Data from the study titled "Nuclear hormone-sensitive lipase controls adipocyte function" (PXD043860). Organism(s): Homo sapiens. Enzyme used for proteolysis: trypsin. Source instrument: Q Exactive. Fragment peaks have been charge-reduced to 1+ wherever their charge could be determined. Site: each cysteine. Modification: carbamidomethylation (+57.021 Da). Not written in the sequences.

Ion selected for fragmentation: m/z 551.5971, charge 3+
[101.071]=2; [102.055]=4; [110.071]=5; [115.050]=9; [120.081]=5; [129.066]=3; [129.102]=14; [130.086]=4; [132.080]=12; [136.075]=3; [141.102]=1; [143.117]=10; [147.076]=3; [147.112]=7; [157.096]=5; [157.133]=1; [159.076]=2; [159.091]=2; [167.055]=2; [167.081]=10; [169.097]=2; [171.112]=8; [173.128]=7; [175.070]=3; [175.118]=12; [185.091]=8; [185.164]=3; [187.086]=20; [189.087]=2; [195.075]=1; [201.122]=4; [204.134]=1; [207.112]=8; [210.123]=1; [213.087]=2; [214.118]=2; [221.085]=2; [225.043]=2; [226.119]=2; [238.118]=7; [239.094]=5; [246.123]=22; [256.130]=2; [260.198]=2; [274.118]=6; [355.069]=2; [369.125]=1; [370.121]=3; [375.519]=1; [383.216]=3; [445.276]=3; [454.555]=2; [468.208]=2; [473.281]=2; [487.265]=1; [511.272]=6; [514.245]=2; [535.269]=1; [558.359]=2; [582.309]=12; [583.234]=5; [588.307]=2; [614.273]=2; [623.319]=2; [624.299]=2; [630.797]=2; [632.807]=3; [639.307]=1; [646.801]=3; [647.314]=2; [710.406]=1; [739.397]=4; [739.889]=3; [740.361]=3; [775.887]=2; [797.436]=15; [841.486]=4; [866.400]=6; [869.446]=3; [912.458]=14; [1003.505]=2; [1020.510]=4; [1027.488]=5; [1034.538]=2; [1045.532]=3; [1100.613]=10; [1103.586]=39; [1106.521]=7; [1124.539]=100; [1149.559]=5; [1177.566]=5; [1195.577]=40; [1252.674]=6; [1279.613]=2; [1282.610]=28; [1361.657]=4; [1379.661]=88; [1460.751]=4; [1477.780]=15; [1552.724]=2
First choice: SWPSAPDDSKAQAHR (firm)
Formula: C70H105N23O24
Precursor error: -0.5 ppm
Intensity explained: 59%
From protein: PDZ and LIM domain protein 4 (PDLIM4, P50479)
Location: 87-101
Fragment ions: Q immonium 101.071 | H immonium 110.071 | int AP-CO 141.102 | int PS-CO 157.096 | int SA 159.076 | W immonium 159.091 | int PS-H2O 167.081 | int AP 169.097 | y1 175.118 | int PS 185.091 | int PD 213.087 | int PSA-H2O 238.118 | a2 246.123 | int PSA 256.130 | b2 274.118 | y3 383.216 | int PSAPD 468.208 | y4 511.272 | y9^2 514.245 | y5 582.309 | int PSAPDD 583.234 | int PDDSKA 614.273 | y12-H2O^2 632.807 | y6 710.406 | y7 797.436 | y8 912.458 | y9 1027.488 | y10-H2O 1106.521 | y10 1124.539 | y11-H2O 1177.566 | y11 1195.577 | y12 1282.610 | y13-H2O 1361.657 | y13 1379.661